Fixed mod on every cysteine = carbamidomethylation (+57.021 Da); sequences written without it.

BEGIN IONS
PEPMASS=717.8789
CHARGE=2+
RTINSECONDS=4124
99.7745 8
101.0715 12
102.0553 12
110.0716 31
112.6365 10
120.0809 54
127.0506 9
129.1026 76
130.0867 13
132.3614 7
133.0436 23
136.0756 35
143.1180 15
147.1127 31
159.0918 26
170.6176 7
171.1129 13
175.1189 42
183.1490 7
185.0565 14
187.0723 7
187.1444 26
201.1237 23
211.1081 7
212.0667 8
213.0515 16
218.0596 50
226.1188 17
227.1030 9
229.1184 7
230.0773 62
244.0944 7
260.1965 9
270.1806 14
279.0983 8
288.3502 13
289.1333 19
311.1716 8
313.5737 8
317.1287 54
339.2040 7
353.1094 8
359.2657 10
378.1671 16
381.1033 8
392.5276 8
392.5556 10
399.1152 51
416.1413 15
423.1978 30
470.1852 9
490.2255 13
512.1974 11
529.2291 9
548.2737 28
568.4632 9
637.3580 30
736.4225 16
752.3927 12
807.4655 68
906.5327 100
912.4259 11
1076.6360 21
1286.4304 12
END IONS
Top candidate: DNEGIVAVYDVLK
Reliability: firm
Formula: C64H103N15O22; Precursor mass error: +2.1 ppm; Share of listed intensity explained: 47%; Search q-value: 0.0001; Residues whose order the peaks leave open: D1-N2, Y9-D10
Fragment ions:
906.5327: y8
129.1026: y1-H2O
807.4655: y7
230.0773: b2
399.1152: b4-NH3
136.0756: immonium Y
147.1127: y1
637.3580: y5
1076.6360: y10
378.1671: int. VYD
736.4225: y6
213.0515: b2-NH3
416.1413: b4
270.1806: int. GIV
130.0867: y1-NH3
102.0553: immonium E
512.1974: b5-NH3
359.2657: y3
260.1965: y2
529.2291: b5
212.0667: b2-H2O

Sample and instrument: The sample derives from Schistosoma mansoni. Experimental condition: material: esophageal fragment; time: adult, 45 days after mouse infection. The proteins underwent trypsin digestion.